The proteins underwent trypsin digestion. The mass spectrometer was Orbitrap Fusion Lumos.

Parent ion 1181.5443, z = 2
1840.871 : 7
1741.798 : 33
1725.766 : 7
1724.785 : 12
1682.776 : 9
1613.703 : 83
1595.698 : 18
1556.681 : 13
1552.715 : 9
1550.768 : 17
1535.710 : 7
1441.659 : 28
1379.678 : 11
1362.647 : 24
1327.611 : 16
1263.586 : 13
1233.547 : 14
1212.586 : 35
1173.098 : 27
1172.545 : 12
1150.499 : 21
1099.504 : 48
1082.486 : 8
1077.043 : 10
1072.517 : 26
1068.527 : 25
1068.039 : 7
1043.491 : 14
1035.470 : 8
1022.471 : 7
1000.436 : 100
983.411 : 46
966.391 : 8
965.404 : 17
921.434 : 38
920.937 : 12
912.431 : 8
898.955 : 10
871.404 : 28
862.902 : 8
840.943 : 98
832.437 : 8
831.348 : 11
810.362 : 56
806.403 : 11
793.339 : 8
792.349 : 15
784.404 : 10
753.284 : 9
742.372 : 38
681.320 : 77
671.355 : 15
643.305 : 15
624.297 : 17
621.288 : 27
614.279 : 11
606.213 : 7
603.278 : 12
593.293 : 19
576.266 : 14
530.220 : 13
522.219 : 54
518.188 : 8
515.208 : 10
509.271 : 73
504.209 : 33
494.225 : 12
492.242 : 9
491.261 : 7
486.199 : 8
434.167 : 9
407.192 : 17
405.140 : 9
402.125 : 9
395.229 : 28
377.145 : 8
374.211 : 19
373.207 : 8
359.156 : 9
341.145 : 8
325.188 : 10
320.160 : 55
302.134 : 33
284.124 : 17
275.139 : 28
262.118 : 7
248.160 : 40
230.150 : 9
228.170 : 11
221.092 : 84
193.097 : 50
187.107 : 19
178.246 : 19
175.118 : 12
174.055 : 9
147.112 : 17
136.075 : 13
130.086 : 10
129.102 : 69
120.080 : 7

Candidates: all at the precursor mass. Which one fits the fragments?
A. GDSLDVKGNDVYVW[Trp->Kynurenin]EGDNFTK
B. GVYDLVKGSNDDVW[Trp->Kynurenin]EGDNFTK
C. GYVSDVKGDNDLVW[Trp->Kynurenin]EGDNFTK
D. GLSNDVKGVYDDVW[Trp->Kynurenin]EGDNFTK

The answer is C.

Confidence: high
Matched peaks: 147.11 y1; 248.16 y2; 395.23 y3; 509.27 y4; 624.30 y5; 681.32 y6; 810.36 y7; 1000.44 y8; 1099.50 y9; 1212.59 y10; 1327.61 y11; 1441.66 y12; 1556.68 y13; 1613.70 y14; 1741.80 y15; 871.40 y15 2+; 1840.87 y16; 920.94 y16 2+; 221.09 b2; 320.16 b3; 407.19 b4; 522.22 b5; 621.29 b6; 806.40 b8; 921.43 b9; 1035.47 b10; 1150.50 b11; 1263.59 b12; 1362.65 b13; 1552.72 b14; 129.10 y1-H2O; 130.09 y1-NH3; 230.15 y2-H2O; 491.26 y4-H2O; 492.24 y4-NH3; 792.35 y7-H2O; 793.34 y7-NH3; 983.41 y8-NH3; 1082.49 y9-NH3; 1595.70 y14-H2O; 1724.79 y15-NH3; 912.43 y16-NH3 2+; 504.21 b5-H2O; 603.28 b6-H2O; 1535.71 b14-NH3; 193.10 a2; 494.23 a5; 593.29 a6; 1172.55 p-H2O 2+; 187.11 int(VS); 228.17 int(VK); 262.12 int(NF); 284.12 int(VSD-H2O); 302.13 int(VSD); 377.15 int(W[Trp->Kynurenin]EG); 402.13 int(GDND); 434.17 int(GDNF); 120.08 imm(F); 136.08 imm(Y)